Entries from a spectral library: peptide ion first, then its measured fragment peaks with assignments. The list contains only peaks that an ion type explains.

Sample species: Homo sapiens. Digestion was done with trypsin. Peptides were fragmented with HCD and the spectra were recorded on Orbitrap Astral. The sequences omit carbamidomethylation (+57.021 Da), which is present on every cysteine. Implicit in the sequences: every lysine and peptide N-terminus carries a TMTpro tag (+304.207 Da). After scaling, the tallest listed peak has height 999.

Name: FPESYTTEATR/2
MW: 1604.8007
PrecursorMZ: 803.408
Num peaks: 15
136.075 367 immonium Y
175.118 205 y1
305.215 460 cleaved tag
314.135 149 int(PES)
424.289 999 a1
452.284 544 b1
476.243 184 y4
477.197 205 int(PESY)
678.343 271 y6
765.413 202 b4
911.407 248 y8-NH3
928.443 178 y8
1137.518 155 y10-NH3
1154.528 725 y10
1431.682 175 b10
Chance of being right: 99%

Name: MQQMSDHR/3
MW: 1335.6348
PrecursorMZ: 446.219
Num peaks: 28
110.071 157 immonium H
112.087 53 immonium R-NH3
156.592 48 y2++
157.108 36 y1-H2O
158.092 45 y1-NH3
175.119 391 y1
214.105 32 y3++
257.621 42 y4++
294.167 78 y2-H2O
295.151 46 y2-NH3
305.214 190 cleaved tag
312.178 999 y2
378.657 37 y6-NH3++
408.259 152 a1
427.205 35 y3
436.255 689 b1
497.208 29 y4-NH3
514.237 253 y4
536.319 60 a2
564.313 333 b2
627.271 28 y5-H2O
645.276 176 y5
664.378 30 a3
675.346 40 b3-NH3
692.372 118 b3
755.329 26 y6-H2O
756.308 52 y6-NH3
773.336 44 y6
Chance of being right: 99%